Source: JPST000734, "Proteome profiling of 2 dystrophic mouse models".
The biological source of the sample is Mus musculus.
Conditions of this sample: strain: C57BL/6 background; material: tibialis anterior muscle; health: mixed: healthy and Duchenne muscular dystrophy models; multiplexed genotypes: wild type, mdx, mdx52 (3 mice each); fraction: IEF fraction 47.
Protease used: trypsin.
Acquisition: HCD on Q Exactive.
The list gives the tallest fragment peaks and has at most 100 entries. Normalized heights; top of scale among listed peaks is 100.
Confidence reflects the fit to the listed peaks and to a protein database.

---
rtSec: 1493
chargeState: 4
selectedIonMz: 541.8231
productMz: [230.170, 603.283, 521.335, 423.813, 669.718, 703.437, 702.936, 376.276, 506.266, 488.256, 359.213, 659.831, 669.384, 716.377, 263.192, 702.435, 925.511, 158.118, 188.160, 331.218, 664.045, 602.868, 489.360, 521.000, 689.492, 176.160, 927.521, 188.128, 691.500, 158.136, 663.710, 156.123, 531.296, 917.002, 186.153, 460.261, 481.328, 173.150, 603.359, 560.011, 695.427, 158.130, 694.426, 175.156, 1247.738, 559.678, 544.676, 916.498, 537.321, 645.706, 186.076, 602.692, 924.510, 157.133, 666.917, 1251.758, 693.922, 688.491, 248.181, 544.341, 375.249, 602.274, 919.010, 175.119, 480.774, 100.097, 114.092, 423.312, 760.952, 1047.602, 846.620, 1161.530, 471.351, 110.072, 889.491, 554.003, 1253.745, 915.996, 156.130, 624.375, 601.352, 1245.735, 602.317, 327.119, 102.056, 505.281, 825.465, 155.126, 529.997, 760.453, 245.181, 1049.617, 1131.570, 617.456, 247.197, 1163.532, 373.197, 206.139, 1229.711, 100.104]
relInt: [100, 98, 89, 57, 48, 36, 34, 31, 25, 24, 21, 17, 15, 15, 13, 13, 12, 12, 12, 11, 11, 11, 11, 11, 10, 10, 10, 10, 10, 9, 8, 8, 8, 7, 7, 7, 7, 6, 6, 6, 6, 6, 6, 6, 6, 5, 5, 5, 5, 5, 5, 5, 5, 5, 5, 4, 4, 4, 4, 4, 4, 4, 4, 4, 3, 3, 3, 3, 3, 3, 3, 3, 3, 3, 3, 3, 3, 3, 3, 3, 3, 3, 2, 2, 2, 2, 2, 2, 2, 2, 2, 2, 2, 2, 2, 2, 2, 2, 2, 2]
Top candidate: [TMT6plex]-EEN[Deamidated]K[TMT6plex]GGEDK[TMT6plex]LK[TMT6plex] - 0.99
Mods: a TMT 6/10/11-plex tag on the N-terminus, deamidation on N3, a TMT 6/10/11-plex tag on K4, a TMT 6/10/11-plex tag on K9 and a TMT 6/10/11-plex tag on K11
Elemental formula: C83[13C]16H166N18[15N]4O30
Monoisotopic mass: 2163.2558 Da
Mass error: +3.4 ppm
Share of listed intensity explained: 49%
Bonds covered: 8 of 10
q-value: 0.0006
From protein: 14-3-3 protein epsilon (Ywhae, P62259)
Order not fixed by the main ion series: G5-E7
Explained peaks: imm E (102.056), whole tag (230.170), y2²⁺ (245.181), a1 (331.218), b1 (359.213), y1 (376.276), y3²⁺ (423.813), a2 (460.261), y2-H2O (471.351), b4²⁺ (480.774), y4²⁺ (481.328), b2 (488.256), y2 (489.360), y8³⁺ (521.335), prec-H2O⁴⁺ (537.321), y9³⁺ (559.678), y9³⁺ isotope (560.011), K[TMT6plex]GGE internal (601.352), b7²⁺ (602.317), y10³⁺ (602.692), y7²⁺ (602.868), b3 (603.283), b8²⁺ (659.831), y3 (846.620)